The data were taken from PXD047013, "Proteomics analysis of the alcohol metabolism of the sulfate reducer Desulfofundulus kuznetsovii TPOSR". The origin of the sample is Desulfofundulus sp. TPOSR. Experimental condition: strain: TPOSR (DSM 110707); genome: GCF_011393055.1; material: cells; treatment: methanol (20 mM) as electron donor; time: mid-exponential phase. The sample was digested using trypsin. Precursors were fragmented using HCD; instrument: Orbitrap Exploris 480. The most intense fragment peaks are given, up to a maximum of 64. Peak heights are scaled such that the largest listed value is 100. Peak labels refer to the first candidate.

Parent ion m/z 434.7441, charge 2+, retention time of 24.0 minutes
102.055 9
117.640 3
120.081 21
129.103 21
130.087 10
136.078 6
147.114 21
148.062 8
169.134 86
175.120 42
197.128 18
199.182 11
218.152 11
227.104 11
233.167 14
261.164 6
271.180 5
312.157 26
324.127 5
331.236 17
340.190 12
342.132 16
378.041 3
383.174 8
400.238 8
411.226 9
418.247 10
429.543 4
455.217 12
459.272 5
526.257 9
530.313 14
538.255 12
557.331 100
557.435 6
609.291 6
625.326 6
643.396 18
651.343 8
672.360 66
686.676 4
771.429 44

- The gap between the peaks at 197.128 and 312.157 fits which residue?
  A difference of 115.029 is observed; it matches aspartate (D), residue mass 115.027.

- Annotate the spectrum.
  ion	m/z
y1 +K	147.114
y2 +A	218.152
y3 +L	331.236
y5 +PE	557.331
y6 +D	672.360
y7 +V	771.429
b2 +PV	197.128
b3 +D	312.157
b5 +PE	538.255
b6 +L	651.343
y1-H2O	129.103
y1-NH3	130.087
a2	169.134
int. PE	227.104
int. PEL	340.190
int. DPE	342.132
int. PELA	411.226
int. DPEL	455.217
imm. E	102.055

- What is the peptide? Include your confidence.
  PVDPELAK
Match probability: 99%

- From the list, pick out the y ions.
  y1, y2, y3, y5, y6 and y7.

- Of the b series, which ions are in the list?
  b2, b3, b5 and b6.

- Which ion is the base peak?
  Peak m/z 557.331 -> y5: the last 5 residues (PELAK), charge 1+.

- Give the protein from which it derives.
  Iron-sulfur cluster carrier protein (SAMN02745219_03435, A0A1M6MHC4, Desulfofundulus thermosubterraneus), residues 244 to 251.